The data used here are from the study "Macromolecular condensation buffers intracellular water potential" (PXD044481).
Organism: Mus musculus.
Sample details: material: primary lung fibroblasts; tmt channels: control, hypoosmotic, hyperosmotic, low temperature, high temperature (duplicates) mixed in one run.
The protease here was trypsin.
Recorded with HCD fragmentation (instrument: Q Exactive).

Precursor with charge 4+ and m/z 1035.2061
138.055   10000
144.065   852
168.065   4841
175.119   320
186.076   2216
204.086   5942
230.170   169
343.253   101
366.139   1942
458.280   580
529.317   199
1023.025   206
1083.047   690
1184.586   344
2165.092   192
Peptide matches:
1. (tmt)-LDAPTNLQFVNETDR carrying about 2175 Da of N-glycan of unsettled composition, taking the precursor as the M+1 isotope peak [probable]
Measured neutral mass: 4136.795 Da
Assignments: 138.055 oxonium HexNAc fragment; 144.065 oxonium HexNAc fragment; 168.065 oxonium HexNAc-2H2O; 175.119 y_1+; 186.076 oxonium HexNAc-H2O; 204.086 oxonium HexNAc; 230.170 tag ion; 343.253 b_1+; 366.139 oxonium HexHexNAc; 458.280 b_2+; 529.317 b_3+; 1083.047 Y1++; 1184.586 Y2++; 2165.092 Y1+